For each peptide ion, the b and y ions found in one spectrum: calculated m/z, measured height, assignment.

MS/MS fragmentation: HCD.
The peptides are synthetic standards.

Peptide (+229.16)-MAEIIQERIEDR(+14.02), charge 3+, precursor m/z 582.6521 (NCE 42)
189.135;100% "y1"
304.162;35% "y2"
351.698;13% "y5^2+"
361.211;11% "b1"
432.248;16% "b2"
433.204;9% "y3"
480.249;3% "y7^2+"
536.791;4% "y8^2+"
546.288;12% "y4"
561.290;80% "b3"
593.333;11% "y9^2+"
600.834;6% "b8^2+"
657.854;3% "y10^2+"
674.374;49% "b4"
693.373;8% "y11^2+"
721.897;6% "b10^2+"
779.411;13% "b11^2+"
787.459;16% "b5"

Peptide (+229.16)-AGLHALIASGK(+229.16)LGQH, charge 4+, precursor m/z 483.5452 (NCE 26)
156.077;43% "y1"
284.135;1% "y2"
304.690;87% "b4^2+"
340.208;100% "b5^2+"
341.157;5% "y3"
358.229;2% "b2"
396.750;63% "b6^2+"
434.764;6% "y6^2+"
453.292;27% "b7^2+"
454.241;3% "y4"
471.313;35% "b3"
478.280;25% "y7^2+"
487.623;7% "y12^3+"
488.811;14% "b8^2+"
493.313;14% "b11^3+"
513.798;51% "y8^2+"
531.008;5% "b12^3+"
532.327;4% "b9^2+"
550.015;6% "b13^3+"
570.340;47% "y9^2+"
592.701;11% "b14^3+"
608.372;6% "b4"
626.882;31% "y10^2+"
662.401;24% "y11^2+"
679.409;2% "b5"

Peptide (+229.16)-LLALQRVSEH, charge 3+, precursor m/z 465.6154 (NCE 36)
156.077;100% "y1"
285.119;1% "y2"
343.254;16% "b1"
372.151;2% "y3"
456.338;7% "b2"
462.813;5% "b6^2+"
471.220;1% "y4"
512.347;1% "b7^2+"
526.796;3% "y9^2+"
527.375;11% "b3"
555.863;6% "b8^2+"
620.385;61% "b9^2+"
640.460;3% "b4"
755.379;2% "y6"
868.464;1% "y7"
939.501;1% "y8"
1052.585;1% "y9"

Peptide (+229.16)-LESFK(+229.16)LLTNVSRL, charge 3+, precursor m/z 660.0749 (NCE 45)
132.102;6% "y1"
288.203;12% "y2"
343.254;61% "b1"
375.235;14% "y3"
472.297;54% "b2"
474.303;10% "y4"
532.331;100% "b5^2+"
559.329;35% "b3"
588.346;16% "y5"
588.873;61% "b6^2+"
636.914;4% "y9^2+"
645.415;29% "b7^2+"
689.394;30% "y6"
695.939;15% "b8^2+"
706.397;16% "b4"
752.961;29% "b9^2+"
753.964;12% "y11^2+"
802.478;27% "y7"
818.485;10% "y12^2+"
846.011;9% "b11^2+"
915.562;12% "y8"

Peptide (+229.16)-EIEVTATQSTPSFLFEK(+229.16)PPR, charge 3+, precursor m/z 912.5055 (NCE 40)
175.119;17% "y1"
272.172;7% "y2"
359.213;49% "b1"
363.745;10% "y4^2+"
369.224;31% "y3"
472.297;28% "b2"
558.342;2% "y7^2+"
601.339;100% "b3"
700.408;64% "b4"
723.919;17% "y10^2+"
726.482;26% "y4"
774.443;2% "y11^2+"
801.456;53% "b5"
817.959;3% "y12^2+"
855.525;11% "y5"
872.493;36% "b6"
973.540;18% "b7"
1002.593;22% "y6"
1101.599;6% "b8"
1115.677;15% "y7"
1188.631;4% "b9"
1262.746;9% "y8"
1349.778;11% "y9"
1446.831;45% "y10"
1547.878;4% "y11"
1634.910;7% "y12"
1762.969;3% "y13"